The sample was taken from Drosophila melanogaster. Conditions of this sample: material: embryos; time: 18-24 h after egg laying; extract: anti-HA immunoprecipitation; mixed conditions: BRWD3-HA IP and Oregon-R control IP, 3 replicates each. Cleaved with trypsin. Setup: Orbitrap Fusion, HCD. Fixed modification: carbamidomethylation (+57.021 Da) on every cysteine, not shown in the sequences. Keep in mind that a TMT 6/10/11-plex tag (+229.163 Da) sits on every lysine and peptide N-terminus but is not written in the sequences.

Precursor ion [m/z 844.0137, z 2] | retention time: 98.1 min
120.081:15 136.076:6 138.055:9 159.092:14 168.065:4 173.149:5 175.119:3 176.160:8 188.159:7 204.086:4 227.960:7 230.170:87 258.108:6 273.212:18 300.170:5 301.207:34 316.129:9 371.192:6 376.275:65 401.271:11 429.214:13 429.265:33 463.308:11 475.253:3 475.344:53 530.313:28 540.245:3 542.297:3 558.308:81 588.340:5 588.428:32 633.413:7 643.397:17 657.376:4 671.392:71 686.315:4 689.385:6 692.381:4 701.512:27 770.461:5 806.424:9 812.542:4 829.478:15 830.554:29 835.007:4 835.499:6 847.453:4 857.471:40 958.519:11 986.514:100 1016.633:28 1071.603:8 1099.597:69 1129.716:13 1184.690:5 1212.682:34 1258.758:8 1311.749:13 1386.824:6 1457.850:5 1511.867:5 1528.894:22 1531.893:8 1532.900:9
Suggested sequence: AQELWELIVK (confidence 0.99)
Mods: only the fixed ones; Elemental formula: C74[13C]8H133N15[15N]2O20; Mass error: +0.4 ppm; Cleavages seen: 9 of 9; Residues the ladder does not order: none
Assignments: 376.275 [y1]; 475.344 [y2]; 588.428 [y3]; 701.512 [y4]; 830.554 [y5]; 1016.633 [y6]; 1129.716 [y7]; 1258.758 [y8]; 1386.824 [y9]; 301.207 [b1]; 429.265 [b2]; 558.308 [b3]; 671.392 [b4]; 857.471 [b5]; 986.514 [b6]; 1099.597 [b7]; 1212.682 [b8]; 1311.749 [b9]; 812.542 [y5-H2O]; 273.212 [a1]; 401.271 [a2]; 530.313 [a3]; 643.397 [a4]; 829.478 [a5]; 958.519 [a6]; 1071.603 [a7]; 1184.690 [a8]; 835.007 [parent-H2O^2]; 835.499 [parent-NH3^2]; 258.108 [int QE]; 300.170 [int LW]; 316.129 [int WE]; 371.192 [int QEL]; 429.214 [int ELW]; 542.297 [int LWEL]; 159.092 [imm W]; 230.170 [tag ion]